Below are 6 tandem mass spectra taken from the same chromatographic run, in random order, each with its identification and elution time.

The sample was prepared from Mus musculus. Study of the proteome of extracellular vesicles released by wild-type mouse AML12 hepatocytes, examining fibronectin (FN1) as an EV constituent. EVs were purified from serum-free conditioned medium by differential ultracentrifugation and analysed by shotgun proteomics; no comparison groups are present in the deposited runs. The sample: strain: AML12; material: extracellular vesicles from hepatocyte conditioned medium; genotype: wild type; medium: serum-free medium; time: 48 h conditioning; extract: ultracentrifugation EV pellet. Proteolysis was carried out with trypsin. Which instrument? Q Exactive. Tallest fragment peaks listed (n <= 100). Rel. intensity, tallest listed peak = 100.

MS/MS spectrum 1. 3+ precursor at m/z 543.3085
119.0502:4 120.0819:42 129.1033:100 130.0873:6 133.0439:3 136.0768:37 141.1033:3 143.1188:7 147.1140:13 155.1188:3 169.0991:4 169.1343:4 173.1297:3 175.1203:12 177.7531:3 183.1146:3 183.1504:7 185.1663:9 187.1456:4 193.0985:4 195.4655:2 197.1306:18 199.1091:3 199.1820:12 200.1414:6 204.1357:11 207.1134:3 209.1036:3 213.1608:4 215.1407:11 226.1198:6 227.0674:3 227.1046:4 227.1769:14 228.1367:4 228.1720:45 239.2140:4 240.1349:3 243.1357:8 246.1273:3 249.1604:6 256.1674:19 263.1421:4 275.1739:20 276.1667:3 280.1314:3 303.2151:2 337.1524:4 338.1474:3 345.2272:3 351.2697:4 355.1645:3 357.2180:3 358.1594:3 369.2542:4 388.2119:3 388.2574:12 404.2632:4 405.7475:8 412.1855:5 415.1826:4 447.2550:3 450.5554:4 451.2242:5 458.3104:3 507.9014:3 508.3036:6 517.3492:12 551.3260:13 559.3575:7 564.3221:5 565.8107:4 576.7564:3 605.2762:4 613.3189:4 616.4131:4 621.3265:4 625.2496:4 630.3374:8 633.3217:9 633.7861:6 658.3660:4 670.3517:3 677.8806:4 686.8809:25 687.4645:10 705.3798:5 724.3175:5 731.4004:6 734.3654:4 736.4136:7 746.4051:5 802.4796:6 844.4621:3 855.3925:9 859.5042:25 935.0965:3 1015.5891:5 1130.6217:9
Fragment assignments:
mz,ion
147.11,y1
303.22,y2
404.26,y3
517.35,y4
616.41,y5
687.46,y6
802.48,y7
859.50,y8
1015.59,y10
508.30,y10++
1130.62,y11
565.81,y11++
630.34,y12++
686.88,y13++
736.41,y14++
256.17,b2
369.25,b3
613.32,b5
670.35,b6
130.09,y1-NH3
621.33,y12-H2O++
677.88,y13-H2O++
129.10,a1
228.17,a2
185.17,int. VI-CO
187.15,int. LT-CO
197.13,int. LT-H2O
213.16,int. VI
215.14,int. LT
243.14,int. IE
415.18,int. IEDG
Best match: (+57.02)-VVIEDGVGDAVLTRK (0.85); other (0.15)
tR = 83.5 min

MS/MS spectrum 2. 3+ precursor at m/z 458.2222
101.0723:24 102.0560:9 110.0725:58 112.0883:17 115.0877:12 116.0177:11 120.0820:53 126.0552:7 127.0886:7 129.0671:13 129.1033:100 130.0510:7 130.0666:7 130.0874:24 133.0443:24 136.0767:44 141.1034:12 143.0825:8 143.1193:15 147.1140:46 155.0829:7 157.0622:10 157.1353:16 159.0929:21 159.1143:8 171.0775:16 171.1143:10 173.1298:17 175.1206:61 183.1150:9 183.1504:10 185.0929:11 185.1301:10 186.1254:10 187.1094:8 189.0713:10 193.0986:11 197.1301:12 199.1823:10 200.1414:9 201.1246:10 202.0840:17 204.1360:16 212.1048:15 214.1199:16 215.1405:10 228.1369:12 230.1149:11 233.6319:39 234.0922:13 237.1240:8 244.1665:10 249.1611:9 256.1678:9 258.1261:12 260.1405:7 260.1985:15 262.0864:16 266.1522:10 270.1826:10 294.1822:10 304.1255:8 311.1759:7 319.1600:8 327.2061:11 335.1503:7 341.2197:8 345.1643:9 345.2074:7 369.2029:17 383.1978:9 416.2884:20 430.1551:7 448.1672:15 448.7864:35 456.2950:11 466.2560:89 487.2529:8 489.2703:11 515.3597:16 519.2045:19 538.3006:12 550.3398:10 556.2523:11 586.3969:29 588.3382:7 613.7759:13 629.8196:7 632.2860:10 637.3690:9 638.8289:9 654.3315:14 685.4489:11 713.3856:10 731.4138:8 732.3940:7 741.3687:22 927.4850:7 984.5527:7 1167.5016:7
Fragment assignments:
mz,ion
175.12,y1
369.20,y3
466.26,y4
233.63,y4++
654.33,y6
741.37,y7
262.09,b2
448.17,b3
519.20,b4
632.29,b5
319.16,y6-NH3++
430.16,b3-H2O
133.04,a1
234.09,a2
110.07,H immonium
112.09,R-NH3 immonium
159.09,W immonium
Best match: C(+57.02)TWAISSTPGHR (0.99)
tR = 55.1 min

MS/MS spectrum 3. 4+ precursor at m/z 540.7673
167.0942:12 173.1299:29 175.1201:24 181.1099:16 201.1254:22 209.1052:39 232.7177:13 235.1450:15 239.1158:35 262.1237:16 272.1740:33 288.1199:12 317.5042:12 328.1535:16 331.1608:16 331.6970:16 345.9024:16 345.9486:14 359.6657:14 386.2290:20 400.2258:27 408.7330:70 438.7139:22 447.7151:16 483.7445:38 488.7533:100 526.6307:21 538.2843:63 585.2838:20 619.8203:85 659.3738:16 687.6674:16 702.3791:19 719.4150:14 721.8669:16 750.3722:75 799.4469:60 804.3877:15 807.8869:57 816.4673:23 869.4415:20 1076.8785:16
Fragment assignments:
mz,ion
175.12,y1
272.17,y2
331.70,y5++
719.42,y6
816.47,y7
408.73,y7++
488.75,y8++
538.28,y9++
619.82,y10++
721.87,y12++
750.37,y13++
807.89,y14++
687.67,y18+++
201.13,b2
331.16,b6++
359.67,b7++
702.38,y6-NH3
799.45,y7-NH3
400.23,y7-NH3++
173.13,a2
181.11,int. HA-CO
209.11,int. HA
239.12,int. TH
Best match: VTHAHN(+0.98)GGFYVC(+57.02)PGPHRPR (0.98)
tR = 43.4 min

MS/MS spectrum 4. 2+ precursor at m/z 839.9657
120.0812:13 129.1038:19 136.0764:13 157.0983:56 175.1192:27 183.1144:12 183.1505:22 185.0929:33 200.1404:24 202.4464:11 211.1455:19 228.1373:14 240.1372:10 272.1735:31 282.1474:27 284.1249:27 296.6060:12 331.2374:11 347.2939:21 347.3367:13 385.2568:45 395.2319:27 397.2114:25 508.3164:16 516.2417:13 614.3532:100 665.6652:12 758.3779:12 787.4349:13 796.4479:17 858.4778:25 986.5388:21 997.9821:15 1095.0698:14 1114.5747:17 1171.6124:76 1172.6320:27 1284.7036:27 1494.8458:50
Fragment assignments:
mz,ion
175.12,y1
272.17,y2
385.26,y3
787.43,y7
858.48,y8
986.54,y9
1114.57,y10
1171.61,y11
1284.70,y12
1494.85,y14
796.45,y15++
185.09,b2
282.15,b3
395.23,b4
508.32,b5
157.10,a2
183.15,int. PL-CO
211.15,int. PL
Best match: SPPLIGQQATVSDIPR (0.99)
tR = 92.4 min

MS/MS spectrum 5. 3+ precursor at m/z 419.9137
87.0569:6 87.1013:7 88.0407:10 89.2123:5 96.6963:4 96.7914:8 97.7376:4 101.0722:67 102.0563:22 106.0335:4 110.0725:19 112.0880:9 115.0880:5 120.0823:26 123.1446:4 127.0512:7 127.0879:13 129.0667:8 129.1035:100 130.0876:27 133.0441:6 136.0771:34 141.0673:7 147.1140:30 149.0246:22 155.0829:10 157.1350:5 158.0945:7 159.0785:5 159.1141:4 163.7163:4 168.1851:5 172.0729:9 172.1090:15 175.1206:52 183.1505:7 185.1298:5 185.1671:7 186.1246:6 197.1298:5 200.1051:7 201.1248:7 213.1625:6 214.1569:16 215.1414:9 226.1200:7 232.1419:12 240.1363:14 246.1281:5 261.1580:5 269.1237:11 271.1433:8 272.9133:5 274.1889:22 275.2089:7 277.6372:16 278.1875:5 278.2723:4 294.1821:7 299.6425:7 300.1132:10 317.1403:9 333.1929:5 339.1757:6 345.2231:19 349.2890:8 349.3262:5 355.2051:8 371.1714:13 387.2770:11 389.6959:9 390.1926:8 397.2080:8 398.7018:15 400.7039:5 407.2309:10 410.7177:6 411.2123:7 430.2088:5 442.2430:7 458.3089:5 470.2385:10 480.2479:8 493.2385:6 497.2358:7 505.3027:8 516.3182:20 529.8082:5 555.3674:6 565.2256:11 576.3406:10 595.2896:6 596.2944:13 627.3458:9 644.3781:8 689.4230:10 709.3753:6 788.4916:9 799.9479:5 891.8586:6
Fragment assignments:
mz,ion
147.11,y1
275.21,y2
505.30,y4
576.34,y5
689.42,y6
788.49,y7
529.81,y10++
129.07,b1
200.11,b2
371.17,b4
470.24,b5
129.10,y1-H2O
130.09,y1-NH3
101.07,a1
172.11,a2
442.24,a5
271.14,int. NGV
87.06,N immonium
102.06,E immonium
Best match: (+57.02)-AANGVVLATEKK (0.85); other (0.15)
tR = 35.5 min

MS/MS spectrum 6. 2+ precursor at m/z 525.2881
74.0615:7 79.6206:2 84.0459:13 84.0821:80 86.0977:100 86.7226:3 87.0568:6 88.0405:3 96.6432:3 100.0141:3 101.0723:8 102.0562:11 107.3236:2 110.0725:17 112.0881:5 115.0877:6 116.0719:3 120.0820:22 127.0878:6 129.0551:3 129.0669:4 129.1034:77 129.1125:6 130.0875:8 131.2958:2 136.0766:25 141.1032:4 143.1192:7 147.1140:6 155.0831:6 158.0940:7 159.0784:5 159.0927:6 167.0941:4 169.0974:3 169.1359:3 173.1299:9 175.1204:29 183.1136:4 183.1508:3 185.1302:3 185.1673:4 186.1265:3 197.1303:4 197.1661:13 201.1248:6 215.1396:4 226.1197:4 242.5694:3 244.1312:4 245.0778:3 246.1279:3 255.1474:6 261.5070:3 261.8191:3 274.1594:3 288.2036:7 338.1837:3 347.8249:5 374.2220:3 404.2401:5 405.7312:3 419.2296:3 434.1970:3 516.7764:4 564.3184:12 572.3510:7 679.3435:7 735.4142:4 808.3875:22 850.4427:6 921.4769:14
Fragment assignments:
mz,ion
175.12,y1
564.32,y4
679.34,y5
808.39,y6
921.48,y7
158.09,y1-NH3
516.78,p-NH3++
84.05,E-H2O immonium
84.08,K-NH3 immonium
86.10,L/I immonium
88.04,D immonium
102.06,E immonium
112.09,R-NH3 immonium
120.08,F immonium
Best match: KIEDFLER (0.99)
tR = 72.3 min